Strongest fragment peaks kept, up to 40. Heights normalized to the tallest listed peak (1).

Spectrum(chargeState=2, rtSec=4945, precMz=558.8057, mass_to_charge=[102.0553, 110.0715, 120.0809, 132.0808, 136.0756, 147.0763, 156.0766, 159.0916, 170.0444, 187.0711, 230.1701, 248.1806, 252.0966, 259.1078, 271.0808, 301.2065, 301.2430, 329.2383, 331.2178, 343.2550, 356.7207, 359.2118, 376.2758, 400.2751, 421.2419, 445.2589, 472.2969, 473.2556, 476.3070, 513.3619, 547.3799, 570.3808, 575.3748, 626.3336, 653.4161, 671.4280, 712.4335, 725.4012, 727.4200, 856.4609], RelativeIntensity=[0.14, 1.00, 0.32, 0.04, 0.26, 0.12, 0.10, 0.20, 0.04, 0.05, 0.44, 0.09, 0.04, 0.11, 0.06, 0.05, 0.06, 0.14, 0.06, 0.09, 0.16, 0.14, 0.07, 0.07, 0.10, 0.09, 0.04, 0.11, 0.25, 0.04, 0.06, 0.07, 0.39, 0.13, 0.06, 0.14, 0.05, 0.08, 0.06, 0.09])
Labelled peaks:
b1+ +(+229.16)-V: 329.2383
b2+ +F: 476.3070
b3+ +V: 575.3748
b4+ +H: 712.4335
b4++: 356.7207
b5++ +E: 421.2419
a1+: 301.2430
a3+: 547.3799
Imm-E: 102.0553
Imm-H: 110.0715
Imm-F: 120.0809
Imm-W: 159.0916
intact tag: 230.1701
Call: (+229.16)-VFVHEWA (prob. 90%)
Modifications: a TMT 6/10/11-plex tag on the N-terminus; Calculated monoisotopic mass: 1115.5967 Da; Precursor error: +0.2 ppm; Bond coverage: 5 of 6; Neutral mass: 1115.597 Da; Specificity: one end was not made by the enzyme; Residues the ladder does not order: W6-A7

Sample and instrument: The sample was prepared from Equus caballus. The enzyme used for digestion was trypsin. The measurements were made on Q Exactive Plus.